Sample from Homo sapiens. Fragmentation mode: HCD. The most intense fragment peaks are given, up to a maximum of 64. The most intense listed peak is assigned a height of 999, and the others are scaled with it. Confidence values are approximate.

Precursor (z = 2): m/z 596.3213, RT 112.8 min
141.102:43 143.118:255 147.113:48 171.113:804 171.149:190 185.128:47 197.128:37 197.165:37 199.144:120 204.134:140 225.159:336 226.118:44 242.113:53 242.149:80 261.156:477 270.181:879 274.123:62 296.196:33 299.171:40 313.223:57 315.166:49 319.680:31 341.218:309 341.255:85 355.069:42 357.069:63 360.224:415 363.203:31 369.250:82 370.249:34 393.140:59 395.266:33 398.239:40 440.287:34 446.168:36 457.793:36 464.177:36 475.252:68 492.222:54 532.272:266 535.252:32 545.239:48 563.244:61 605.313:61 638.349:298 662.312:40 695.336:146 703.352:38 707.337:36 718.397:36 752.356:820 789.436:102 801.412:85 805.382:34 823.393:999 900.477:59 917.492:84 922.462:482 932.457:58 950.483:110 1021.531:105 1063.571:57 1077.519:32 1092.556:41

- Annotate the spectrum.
  823.393 is y9, 270.181 is b3, 752.356 is y8, 171.113 is b2, 922.462 is y10, 261.156 is y3, 360.224 is y4, 341.218 is int. AVVA, 532.272 is y6, 143.118 is a2, 171.149 is int. VV-CO, 695.336 is y7, 204.134 is y2, 199.144 is int. VV, 1021.531 is y11, 341.255 is a4, 369.250 is b4, 475.252 is y5, 393.140 is int. GYGD, 805.382 is y9-H2O, 440.287 is b5

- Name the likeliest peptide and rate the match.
  VAVVAGYGDVGKG - near certain

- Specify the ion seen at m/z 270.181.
  The annotation at m/z 270.181 is b3, which stands for the first 3 residues (VAV), charge 1+.

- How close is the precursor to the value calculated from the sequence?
  The calculated value is m/z 596.3220, and the resulting error is -1.2 ppm.

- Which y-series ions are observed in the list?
  y2, y3, y4, y5, y6, y7, y8, y9, y10 and y11.

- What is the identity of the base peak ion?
  The annotation at m/z 823.393 is y9, which stands for the last 9 residues (AGYGDVGKG), charge 1+.